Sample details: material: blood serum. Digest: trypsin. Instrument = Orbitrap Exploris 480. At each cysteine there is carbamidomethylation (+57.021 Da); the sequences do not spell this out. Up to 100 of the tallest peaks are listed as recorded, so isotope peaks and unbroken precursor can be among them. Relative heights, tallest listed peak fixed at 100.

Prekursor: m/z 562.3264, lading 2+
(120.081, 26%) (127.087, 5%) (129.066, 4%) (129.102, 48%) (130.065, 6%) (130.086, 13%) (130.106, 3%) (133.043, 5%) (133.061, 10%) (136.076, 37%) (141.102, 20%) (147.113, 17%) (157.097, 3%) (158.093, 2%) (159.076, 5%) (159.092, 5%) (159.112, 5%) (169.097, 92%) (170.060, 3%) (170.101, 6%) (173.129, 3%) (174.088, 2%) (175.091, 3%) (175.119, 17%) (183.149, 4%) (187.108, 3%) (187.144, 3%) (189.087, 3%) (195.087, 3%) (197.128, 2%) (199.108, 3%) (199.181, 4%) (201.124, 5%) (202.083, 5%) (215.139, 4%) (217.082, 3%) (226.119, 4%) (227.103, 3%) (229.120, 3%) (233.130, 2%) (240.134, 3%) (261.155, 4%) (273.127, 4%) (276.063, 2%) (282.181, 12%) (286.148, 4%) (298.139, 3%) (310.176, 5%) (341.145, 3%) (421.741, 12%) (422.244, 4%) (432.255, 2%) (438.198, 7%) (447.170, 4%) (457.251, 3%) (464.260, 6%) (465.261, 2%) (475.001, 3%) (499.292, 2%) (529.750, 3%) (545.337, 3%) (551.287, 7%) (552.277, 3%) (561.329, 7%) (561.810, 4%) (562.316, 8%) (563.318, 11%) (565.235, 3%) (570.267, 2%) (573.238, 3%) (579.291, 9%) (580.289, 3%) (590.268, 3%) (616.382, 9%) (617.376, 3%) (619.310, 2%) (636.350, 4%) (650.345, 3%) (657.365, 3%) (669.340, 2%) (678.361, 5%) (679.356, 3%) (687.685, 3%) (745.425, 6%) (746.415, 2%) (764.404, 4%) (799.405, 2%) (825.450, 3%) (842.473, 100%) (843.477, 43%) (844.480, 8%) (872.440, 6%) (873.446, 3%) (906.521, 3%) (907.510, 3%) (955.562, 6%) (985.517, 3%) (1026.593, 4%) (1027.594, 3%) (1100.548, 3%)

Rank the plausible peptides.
{"PAIPEALAVSR": "99%"}

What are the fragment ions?
141.102  a2
158.093  y1-NH3
159.112  int. VS-CO
169.097  b2
170.101  b2 13C
175.119  y1
187.108  int. VS
199.108  int. PE-CO
227.103  int. PE
282.181  b3
298.139  int. PEA
421.741  y8^2+
422.244  y8^2+ 13C
432.255  y4
545.337  y5
616.382  y6
745.425  y7
825.450  y8-NH3
842.473  y8
843.477  y8 13C
844.480  y8 13C2
955.562  y9
1026.593  y10
1027.594  y10 13C